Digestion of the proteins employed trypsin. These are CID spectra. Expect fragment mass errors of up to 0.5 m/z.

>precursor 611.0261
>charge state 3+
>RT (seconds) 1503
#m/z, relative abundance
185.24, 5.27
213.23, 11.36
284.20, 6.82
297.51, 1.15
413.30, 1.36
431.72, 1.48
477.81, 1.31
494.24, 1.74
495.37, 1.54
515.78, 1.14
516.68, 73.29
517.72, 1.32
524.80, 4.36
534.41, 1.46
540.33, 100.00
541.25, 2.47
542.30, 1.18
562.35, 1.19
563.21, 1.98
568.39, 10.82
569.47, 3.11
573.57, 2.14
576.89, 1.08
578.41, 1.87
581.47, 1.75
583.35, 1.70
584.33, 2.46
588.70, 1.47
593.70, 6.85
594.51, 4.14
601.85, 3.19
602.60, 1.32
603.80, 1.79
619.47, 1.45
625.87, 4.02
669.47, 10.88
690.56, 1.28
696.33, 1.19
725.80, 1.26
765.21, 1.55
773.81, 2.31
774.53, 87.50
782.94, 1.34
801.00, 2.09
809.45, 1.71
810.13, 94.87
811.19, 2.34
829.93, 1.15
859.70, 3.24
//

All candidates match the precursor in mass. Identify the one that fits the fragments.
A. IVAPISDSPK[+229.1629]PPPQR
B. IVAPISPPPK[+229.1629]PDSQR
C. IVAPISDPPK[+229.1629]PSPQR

Option A, IVAPISDSPK[+229.1629]PPPQR. Ion types: b and y; matched: 18 for A, 13 for B and 14 for C.

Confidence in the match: confident
Ions assigned: 185.24 is a2, 213.23 is b2, 284.20 is b3, 516.68 is y12^3+, 524.80 is y7^2+, 540.33 is y13^3+, 568.39 is y8^2+, 573.57 is y14^3+, 625.87 is y9^2+, 669.47 is y10^2+, 774.53 is y12^2+, 801.00 is y13-H2O^2+, 810.13 is y13^2+, 859.70 is y14^2+